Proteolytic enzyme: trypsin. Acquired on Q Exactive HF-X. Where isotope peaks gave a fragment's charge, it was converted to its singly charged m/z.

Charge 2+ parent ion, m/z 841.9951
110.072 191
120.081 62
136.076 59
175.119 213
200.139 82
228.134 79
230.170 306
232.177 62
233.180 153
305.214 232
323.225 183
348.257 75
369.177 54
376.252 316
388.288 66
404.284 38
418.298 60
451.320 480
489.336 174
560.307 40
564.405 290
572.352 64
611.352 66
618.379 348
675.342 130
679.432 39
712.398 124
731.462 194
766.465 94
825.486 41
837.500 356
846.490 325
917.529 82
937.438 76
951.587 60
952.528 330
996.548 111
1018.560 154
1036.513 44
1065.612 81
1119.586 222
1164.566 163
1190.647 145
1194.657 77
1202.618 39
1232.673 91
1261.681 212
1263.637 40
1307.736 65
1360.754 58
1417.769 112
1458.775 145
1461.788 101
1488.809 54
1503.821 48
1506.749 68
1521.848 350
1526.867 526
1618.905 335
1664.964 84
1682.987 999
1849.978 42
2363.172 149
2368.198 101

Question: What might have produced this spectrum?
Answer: [+304.2071]-AIEIN[+0.9840]ASDIK[+304.2071], 0.99

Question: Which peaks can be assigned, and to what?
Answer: 305.214: whole tag, 348.257: a1, 376.252: b1, 451.320: y1, 489.336: b2, 564.405: y2, 618.379: b3, 679.432: y3, 731.462: b4, 766.465: y4, 837.500: y5, 846.490: b5, 917.529: b6, 952.528: y6, 1065.612: y7, 1119.586: b8, 1194.657: y8, 1232.673: b9, 1307.736: y9, 1682.987: precursor